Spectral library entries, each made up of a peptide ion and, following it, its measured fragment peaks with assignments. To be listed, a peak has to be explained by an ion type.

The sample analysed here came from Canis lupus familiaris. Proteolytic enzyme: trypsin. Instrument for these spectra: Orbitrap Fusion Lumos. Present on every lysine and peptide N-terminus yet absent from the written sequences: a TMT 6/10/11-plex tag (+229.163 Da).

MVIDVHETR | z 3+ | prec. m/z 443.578
* x=110.071 y=66 [imm H]
* x=158.092 y=6 [y1-17]
* x=175.118 y=24 [y1]
* x=230.170 y=63 [intact tag]
* x=237.135 y=11 [int. VH]
* x=239.114 y=5 [int. HE-28]
* x=267.108 y=11 [int. HE]
* x=276.166 y=48 [y2]
* x=333.215 y=15 [a1]
* x=361.210 y=52 [b1]
* x=387.199 y=8 [y3-18]
* x=405.209 y=38 [y3]
* x=432.284 y=13 [a2]
* x=460.279 y=71 [b2]
* x=542.268 y=100 [y4]
* x=573.365 y=17 [b3]
* x=641.338 y=9 [y5]
* x=688.390 y=86 [b4]
* x=756.363 y=11 [y6]
* x=787.462 y=12 [b5]
Assignment confidence: firm

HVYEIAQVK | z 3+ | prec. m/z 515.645
* x=101.071 y=3 [imm Q]
* x=102.055 y=3 [imm E]
* x=136.075 y=18 [imm Y]
* x=200.103 y=4 [int. AQ]
* x=230.170 y=27 [intact tag]
* x=233.653 y=3 [b2^2]
* x=293.113 y=3 [int. YE]
* x=339.235 y=3 [a1]
* x=367.230 y=38 [b1]
* x=376.276 y=67 [y1]
* x=436.248 y=6 [b5^2]
* x=438.302 y=3 [a2]
* x=457.335 y=2 [y2-18]
* x=466.298 y=45 [b2]
* x=471.767 y=3 [b6^2]
* x=475.345 y=48 [y2]
* x=585.393 y=8 [y3-18]
* x=586.377 y=19 [y3-17]
* x=601.367 y=3 [a3]
* x=603.403 y=23 [y3]
* x=629.362 y=28 [b3]
* x=657.414 y=5 [y4-17]
* x=674.441 y=21 [y4]
* x=730.410 y=11 [a4]
* x=758.404 y=100 [b4]
* x=787.528 y=2 [y5]
* x=843.493 y=3 [a5]
* x=871.489 y=8 [b5]
* x=942.522 y=7 [b6]
Assignment confidence: firm

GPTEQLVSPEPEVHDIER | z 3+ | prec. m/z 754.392
* x=110.071 y=4 [imm H]
* x=157.096 y=3 [int. SP-28]
* x=175.119 y=10 [y1]
* x=185.091 y=4 [int. SP]
* x=199.108 y=11 [int. PT]
* x=227.102 y=17 [int. PE]
* x=230.170 y=20 [intact tag]
* x=253.093 y=6 [int. HD]
* x=287.191 y=5 [b1]
* x=326.170 y=4 [int. PEV]
* x=335.169 y=5 [y5^2]
* x=384.705 y=4 [y6^2]
* x=417.246 y=15 [y3]
* x=467.282 y=8 [b3-18]
* x=485.292 y=15 [b3]
* x=497.752 y=29 [y8^2]
* x=532.274 y=7 [y4]
* x=586.340 y=6 [a4]
* x=614.335 y=38 [b4]
* x=652.307 y=4 [y5-17]
* x=669.332 y=23 [y5]
* x=714.399 y=12 [a5]
* x=742.393 y=100 [b5]
* x=768.398 y=14 [y6]
* x=827.484 y=19 [a6]
* x=855.479 y=52 [b6]
* x=897.440 y=5 [y7]
* x=926.546 y=5 [a7]
* x=954.548 y=14 [b7]
* x=994.496 y=56 [y8]
* x=1023.565 y=7 [b8-18]
* x=1041.577 y=10 [b8]
* x=1123.540 y=10 [y9]
* x=1203.569 y=4 [y10-17]
* x=1220.595 y=39 [y10]
* x=1307.625 y=28 [y11]
* x=1406.693 y=9 [y12]
Assignment confidence: firm

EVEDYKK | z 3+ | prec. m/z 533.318
* x=136.076 y=6 [imm Y]
* x=230.171 y=100 [intact tag]
* x=331.219 y=22 [a1]
* x=359.214 y=32 [b1]
* x=376.277 y=36 [y1]
* x=430.288 y=11 [a2]
* x=458.282 y=8 [b2]
* x=506.319 y=17 [y4^2]
* x=587.327 y=14 [b3]
* x=620.375 y=41 [y6^2]
* x=702.355 y=74 [b4]
* x=896.602 y=91 [y3]
* x=1140.672 y=19 [y5]
Assignment confidence: good